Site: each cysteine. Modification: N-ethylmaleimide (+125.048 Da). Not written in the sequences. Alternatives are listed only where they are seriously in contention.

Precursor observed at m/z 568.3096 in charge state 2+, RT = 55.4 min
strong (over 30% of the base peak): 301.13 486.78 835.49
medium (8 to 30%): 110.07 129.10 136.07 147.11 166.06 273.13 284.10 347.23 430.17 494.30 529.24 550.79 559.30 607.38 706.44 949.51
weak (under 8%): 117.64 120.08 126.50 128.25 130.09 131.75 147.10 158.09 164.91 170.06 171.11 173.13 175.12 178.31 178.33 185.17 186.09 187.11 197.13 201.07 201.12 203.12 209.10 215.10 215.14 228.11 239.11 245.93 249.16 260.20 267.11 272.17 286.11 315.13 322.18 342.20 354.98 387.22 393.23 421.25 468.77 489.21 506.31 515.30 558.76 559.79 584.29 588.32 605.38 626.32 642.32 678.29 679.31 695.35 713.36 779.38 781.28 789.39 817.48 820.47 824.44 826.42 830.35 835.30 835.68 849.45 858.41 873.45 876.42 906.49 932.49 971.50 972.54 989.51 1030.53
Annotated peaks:
147.11	y1 +K
260.20	y2 +L
347.23	y3 +S
494.30	y4 +F
607.38	y5 +L
706.44	y6 +V
835.49	y7 +E
972.54	y8 +H
486.78	y8^2
301.13	b2 +YH
430.17	b3 +E
529.24	b4 +V
642.32	b5 +L
789.39	b6 +F
876.42	b7 +S
989.51	b8 +L
129.10	y1-H2O
130.09	y1-NH3
817.48	y7-H2O
858.41	b7-H2O
971.50	b8-H2O
273.13	a2
559.30	parent-H2O^2
559.79	parent-NH3^2
173.13	int. SL-CO
201.12	int. SL
239.11	int. HE-CO
267.11	int. HE
342.20	int. EVL
110.07	imm H
120.08	imm F
136.07	imm Y
Candidates:
1) YHEVLFSLK: 0.99
Mods: none | Precursor error: -2.4 ppm | Backbone bonds with an ion: 8 of 8 | Neutral mass: 1134.605 Da | Residues the ladder does not order: none

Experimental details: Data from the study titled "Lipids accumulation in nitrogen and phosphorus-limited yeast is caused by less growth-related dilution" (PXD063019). The study covers Yarrowia lipolytica and Rhodotorula toruloides. Sample conditions: strain: IFO0880; material: cells; method: label-free data-dependent acquisition, Orbitrap Fusion Lumos. The proteins had been digested by trypsin. These are HCD spectra.